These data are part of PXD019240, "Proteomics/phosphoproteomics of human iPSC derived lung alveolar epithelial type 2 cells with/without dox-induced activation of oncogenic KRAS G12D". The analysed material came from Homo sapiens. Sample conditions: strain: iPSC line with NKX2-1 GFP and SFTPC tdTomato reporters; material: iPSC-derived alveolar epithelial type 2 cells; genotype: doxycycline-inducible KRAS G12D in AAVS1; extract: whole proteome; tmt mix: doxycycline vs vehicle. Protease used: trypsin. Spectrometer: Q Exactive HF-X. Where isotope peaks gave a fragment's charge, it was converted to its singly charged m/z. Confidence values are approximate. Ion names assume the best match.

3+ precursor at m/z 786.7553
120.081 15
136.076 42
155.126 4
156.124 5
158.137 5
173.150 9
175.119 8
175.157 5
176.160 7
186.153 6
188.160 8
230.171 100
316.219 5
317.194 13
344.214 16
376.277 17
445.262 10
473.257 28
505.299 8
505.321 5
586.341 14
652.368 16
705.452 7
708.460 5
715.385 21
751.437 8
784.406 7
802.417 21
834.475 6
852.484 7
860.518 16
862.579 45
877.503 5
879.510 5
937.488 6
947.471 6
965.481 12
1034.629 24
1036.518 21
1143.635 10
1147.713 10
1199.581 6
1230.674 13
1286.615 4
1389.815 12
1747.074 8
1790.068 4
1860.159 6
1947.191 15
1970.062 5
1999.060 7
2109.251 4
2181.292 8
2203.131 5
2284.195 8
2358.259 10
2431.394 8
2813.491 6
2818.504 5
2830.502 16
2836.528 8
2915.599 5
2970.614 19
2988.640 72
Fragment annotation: 175.119 y1, 317.194 y3, 860.518 y6, 1143.635 y9, 1230.674 y10, 505.299 b3, 652.368 b4, 751.437 b5, 852.484 b6, 834.475 b6-H2O, 2358.259 precursor, 120.081 imm F, 230.171 intact tag
Candidates, best first:
#1 [+229.1629]-GFAFVTFESPADAK[+229.1629]DAAR (firm, 99%)
Chemical formula: C102[13C]8H166N24[15N]2O31
Monoisotopic mass: 2357.2421 Da
Precursor mass error: +0.8 ppm
Matched intensity: 27%
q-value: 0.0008
Measured neutral mass: 2357.244 Da
Order not fixed by the main ion series: G1-A3, F7-E8, P10-D12, A13-D15